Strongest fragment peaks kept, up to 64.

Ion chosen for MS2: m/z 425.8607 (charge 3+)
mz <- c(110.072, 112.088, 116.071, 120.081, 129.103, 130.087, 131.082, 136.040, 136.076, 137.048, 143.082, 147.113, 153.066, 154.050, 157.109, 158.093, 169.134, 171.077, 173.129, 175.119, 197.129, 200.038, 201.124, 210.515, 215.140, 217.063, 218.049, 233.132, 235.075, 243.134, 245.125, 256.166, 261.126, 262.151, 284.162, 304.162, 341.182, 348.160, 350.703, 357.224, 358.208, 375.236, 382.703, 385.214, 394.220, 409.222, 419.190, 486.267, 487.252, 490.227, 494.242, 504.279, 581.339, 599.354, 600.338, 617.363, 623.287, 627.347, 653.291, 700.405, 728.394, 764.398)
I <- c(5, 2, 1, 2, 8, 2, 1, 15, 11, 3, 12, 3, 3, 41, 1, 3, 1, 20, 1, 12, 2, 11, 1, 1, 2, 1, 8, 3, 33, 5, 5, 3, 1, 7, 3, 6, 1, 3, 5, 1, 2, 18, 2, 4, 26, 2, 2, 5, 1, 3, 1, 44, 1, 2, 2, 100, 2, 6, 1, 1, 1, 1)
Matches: {"KMAYEYADER": 0.90}
Modified residues: none
Molecular formula: C55H82N14O19S
Mass error: +0.1 ppm
Matched intensity: 9%
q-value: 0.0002
From protein: Small ribosomal subunit protein uS14m (MRPS14, O60783)
Protein positions: 42-51
Organism: Homo sapiens
Neutral mass: 1274.560 Da
Peak assignments: 175.119 -> y1, 304.162 -> y2, 419.190 -> y3, 490.227 -> y4, 653.291 -> y5, 494.242 -> b4, 623.287 -> b5, 157.109 -> y1-H2O, 158.093 -> y1-NH3, 112.088 -> immonium R-NH3, 136.076 -> immonium Y

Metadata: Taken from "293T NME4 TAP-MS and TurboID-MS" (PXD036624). Derived from Homo sapiens. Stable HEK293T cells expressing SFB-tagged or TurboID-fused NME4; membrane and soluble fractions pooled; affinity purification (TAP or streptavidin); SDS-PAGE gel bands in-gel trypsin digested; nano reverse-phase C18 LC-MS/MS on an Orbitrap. The sample: strain: HEK293T; material: cells; treatment: bait: NME4. The peptides come from proteins digested with trypsin. These are HCD spectra acquired on Q Exactive HF.